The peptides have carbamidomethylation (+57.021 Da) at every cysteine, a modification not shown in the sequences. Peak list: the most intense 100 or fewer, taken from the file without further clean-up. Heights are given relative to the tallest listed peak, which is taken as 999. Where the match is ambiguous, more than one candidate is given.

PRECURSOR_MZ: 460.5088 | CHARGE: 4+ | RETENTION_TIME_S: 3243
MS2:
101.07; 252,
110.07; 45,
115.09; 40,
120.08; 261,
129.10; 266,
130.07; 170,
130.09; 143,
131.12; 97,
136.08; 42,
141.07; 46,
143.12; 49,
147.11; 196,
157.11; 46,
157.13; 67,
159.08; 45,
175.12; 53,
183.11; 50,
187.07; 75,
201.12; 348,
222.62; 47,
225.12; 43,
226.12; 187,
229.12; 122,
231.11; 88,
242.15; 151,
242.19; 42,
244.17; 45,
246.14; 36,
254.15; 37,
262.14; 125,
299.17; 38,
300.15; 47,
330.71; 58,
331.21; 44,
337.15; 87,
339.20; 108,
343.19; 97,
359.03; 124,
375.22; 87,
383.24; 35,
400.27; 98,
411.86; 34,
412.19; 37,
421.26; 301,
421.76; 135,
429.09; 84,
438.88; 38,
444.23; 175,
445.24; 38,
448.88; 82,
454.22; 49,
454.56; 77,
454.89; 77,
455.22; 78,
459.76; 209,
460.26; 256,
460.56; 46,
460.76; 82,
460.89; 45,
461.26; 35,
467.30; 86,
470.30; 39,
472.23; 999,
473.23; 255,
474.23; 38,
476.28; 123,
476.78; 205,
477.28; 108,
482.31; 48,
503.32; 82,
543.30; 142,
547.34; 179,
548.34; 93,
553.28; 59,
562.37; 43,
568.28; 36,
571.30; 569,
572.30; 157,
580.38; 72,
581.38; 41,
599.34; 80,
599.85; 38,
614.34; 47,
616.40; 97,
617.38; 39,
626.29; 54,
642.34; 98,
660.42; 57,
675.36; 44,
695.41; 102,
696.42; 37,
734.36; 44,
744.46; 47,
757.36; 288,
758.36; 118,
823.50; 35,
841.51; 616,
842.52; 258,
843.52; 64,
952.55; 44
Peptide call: RWEVADLQPQLKIDK
Probability correct: 0.99
PTMs: none | Chemical formula: C83H135N23O24 | Monoisotopic mass: 1838.0050 Da | Precursor mass error: +0.6 ppm | Matched intensity: 69% | Backbone bonds with an ion: 12 of 14 | Source protein: Cytochrome b-c1 complex subunit 2, mitochondrial (UQCRC2, P22695) | Position in protein: 148-162 | Taxon: Homo sapiens
Fragment assignments: y1 +K 147.11 | y2 +D 262.14 | y3 +I 375.22 | y4 +K 503.32 | y5 +L 616.40 | y6 +Q 744.46 | y7 +P 841.51 | y7 2+ 421.26 | y10 2+ +DLQ 599.34 | b2 +RW 343.19 | b3 +E 472.23 | b4 +V 571.30 | b5 +A 642.34 | b6 +D 757.36 | y1-H2O 129.10 | y1-NH3 130.09 | y7-H2O 823.50 | y8-NH3 952.55 | y8-H2O 2+ 476.28 | y8-NH3 2+ 476.78 | b3-H2O 454.22 | b4-H2O 553.28 | a3 444.23 | a4 543.30 | a5 614.34 | int AD-CO 159.08 | int AD 187.07 | int EV-CO 201.12 | int QP 226.12 | int EV 229.12 | int LQ 242.15 | int LK 242.19 | int EVA 300.15 | int LQP 339.20 | int PQLK 467.30 | int LKID 470.30 | int PQLKI 580.38 | int PQLKID 695.41 | imm. Q 101.07 | y7 2+ M+1 421.76 | a3 M+1 445.24 | b3 M+1 473.23 | b3 M+2 474.23 | y8-NH3 2+ M+1 477.28 | b4 M+1 572.30 | int PQLKI M+1 581.38 | y10 2+ M+1 599.85 | int PQLKID M+1 696.42 | b6 M+1 758.36 | y7 M+1 842.52 | y7 M+2 843.52

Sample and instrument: organism=Homo sapiens. Sample details: material: ejaculated spermatozoa. Digestion of the proteins employed trypsin. Fragmentation | HCD.